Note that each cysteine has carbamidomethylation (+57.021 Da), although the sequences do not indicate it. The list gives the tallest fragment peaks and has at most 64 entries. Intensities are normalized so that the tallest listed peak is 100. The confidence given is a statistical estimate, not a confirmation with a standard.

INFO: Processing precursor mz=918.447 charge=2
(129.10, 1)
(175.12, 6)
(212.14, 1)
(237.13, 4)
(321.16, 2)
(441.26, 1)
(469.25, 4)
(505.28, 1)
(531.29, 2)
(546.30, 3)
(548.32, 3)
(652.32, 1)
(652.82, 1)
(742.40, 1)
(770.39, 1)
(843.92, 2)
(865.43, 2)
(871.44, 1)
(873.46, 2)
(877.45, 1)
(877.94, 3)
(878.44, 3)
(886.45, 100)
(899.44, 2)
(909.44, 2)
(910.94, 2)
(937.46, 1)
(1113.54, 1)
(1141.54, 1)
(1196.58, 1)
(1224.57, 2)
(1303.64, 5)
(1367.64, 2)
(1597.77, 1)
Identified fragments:
175.12: y1 +R
548.32: y4 +PLY
937.46: y8
1367.64: y12
469.25: b5
770.39: b8 +PGF
899.44: b9 +E
1141.54: b12 +GGQ
321.16: y2-NH3
531.29: y4-NH3
873.46: y8-CH4SO
1303.64: y12-CH4SO
1224.57: b13-CH4SO
1597.77: b16-CH4SO
441.26: a5
742.40: a8
871.44: a9
1113.54: a12
886.45: precursor-CH4SO++
909.44: precursor-H2O++
Candidate: SGAPRPGFEGGQM(+15.99)PLYR
Reliability: strong, 90%
Mods: oxidation on M13
Molecular formula: C80H122N24O24S
Calculated monoisotopic mass: 1834.8785 Da
Matched intensity: 84%
Species: Roseburia intestinalis
Measured neutral mass: 1834.879 Da
Order taken from the database: S1-R5, P6-F8, G10-Q12, P14-Y16

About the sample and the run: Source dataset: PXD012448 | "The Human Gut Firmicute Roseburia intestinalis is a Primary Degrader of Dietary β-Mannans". Origin (species): Roseburia intestinalis L1-82. Sample details: strain: L1-82; genome: PRJNA30005; medium: YCFA with 0.5% glucose; time: mid-exponential phase. The protease here was trypsin. Setup: Q Exactive, HCD.